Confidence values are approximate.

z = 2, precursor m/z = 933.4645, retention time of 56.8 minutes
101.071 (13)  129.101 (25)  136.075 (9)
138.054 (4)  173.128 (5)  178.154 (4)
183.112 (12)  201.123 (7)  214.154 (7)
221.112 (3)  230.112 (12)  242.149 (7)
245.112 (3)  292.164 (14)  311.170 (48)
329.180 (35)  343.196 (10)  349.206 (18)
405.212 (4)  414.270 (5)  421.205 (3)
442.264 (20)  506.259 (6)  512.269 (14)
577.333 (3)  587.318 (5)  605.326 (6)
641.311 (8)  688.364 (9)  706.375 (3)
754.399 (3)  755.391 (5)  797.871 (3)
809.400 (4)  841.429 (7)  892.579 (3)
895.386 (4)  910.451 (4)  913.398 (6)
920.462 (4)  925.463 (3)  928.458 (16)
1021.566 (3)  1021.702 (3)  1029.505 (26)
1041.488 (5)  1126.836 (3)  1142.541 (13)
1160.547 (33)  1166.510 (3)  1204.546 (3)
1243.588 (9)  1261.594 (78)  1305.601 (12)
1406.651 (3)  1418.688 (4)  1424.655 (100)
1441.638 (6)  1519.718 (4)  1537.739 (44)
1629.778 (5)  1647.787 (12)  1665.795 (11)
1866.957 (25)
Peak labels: {"221.112": "y2+", "349.206": "y3+", "512.269": "y4+", "641.311": "y5+", "754.399": "y6+", "841.429": "y7+", "928.458": "y8+", "1029.505": "y9+", "1160.547": "y10+", "1261.594": "y11+", "1424.655": "y12+", "1537.739": "y13+", "1665.795": "y14+", "201.123": "b2+", "329.180": "b3+", "442.264": "b4+", "605.326": "b5+", "706.375": "b6+", "910.451": "y8-H2O+", "1142.541": "y10-H2O+", "1243.588": "y11-H2O+", "1406.651": "y12-H2O+", "1519.718": "y13-H2O+", "1647.787": "y14-H2O+", "183.112": "b2-H2O+", "311.170": "b3-H2O+", "587.318": "b5-H2O+", "688.364": "b6-H2O+", "173.128": "a2+", "414.270": "a4+", "577.333": "a5+", "214.154": "QL-CO internal", "230.112": "TQ internal", "242.149": "QL internal", "292.164": "YK internal", "343.196": "TQL internal", "405.212": "QLY internal", "421.205": "EYK internal", "506.259": "TQLY internal", "101.071": "immonium Q", "136.075": "immonium Y"}
Best candidate: VTQLYTMTSSLEYKTT (confidence 0.99)
Modified residues: none; Chemical formula: C82H132N18O29S; Calculated monoisotopic mass: 1864.9128 Da; Backbone bonds with an ion: 13 of 15; Organism: Bos taurus; Neutral mass: 1864.914 Da

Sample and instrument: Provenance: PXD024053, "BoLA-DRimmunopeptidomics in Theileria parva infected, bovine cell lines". The sample was taken from Bos taurus. Enzyme: none (no digestion step).